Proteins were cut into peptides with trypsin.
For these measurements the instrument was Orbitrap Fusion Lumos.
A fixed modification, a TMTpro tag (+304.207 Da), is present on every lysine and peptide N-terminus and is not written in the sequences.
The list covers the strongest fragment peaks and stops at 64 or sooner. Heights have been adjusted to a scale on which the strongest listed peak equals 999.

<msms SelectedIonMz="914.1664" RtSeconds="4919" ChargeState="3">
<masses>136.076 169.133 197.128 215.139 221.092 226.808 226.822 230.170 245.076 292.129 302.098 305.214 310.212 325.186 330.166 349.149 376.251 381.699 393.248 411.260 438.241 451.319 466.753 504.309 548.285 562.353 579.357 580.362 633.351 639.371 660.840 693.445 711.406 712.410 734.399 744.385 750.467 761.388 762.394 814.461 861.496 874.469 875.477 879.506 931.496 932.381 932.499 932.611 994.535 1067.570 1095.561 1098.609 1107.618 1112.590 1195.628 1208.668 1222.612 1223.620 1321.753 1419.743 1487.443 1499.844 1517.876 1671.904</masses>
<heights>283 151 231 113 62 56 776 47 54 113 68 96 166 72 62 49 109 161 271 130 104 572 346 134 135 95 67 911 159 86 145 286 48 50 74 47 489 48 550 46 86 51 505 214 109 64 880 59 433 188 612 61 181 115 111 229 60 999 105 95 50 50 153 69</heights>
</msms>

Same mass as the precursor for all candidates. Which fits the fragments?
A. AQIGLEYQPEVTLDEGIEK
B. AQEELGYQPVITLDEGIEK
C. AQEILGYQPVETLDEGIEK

Answer: B

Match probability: 99%
Assigned peaks:
1223.620  b8
580.362  y2
932.499  b6
1095.561  b7
451.319  y1
762.394  b4
875.477  b5
750.467  y4
994.535  y6
693.445  y3
136.076  immonium Y
197.128  int PV
1208.668  y8
879.506  y5
1067.570  a7
1107.618  y7
310.212  int PVI
633.351  b3
1517.876  y11
169.133  int PV-CO
504.309  b2
411.260  int PVIT
292.129  int YQ
215.139  int IT
1195.628  a8
376.251  b1
1321.753  y9
305.214  tag ion
1419.743  b10
562.353  y2-H2O
861.496  y5-H2O
639.371  int PVITLD
734.399  a4
325.186  int QPV
302.098  int DEG
221.092  int GY
330.166  int TLD
245.076  int DE
349.149  int GYQ
744.385  b4-H2O
814.461  y12-H2O 2+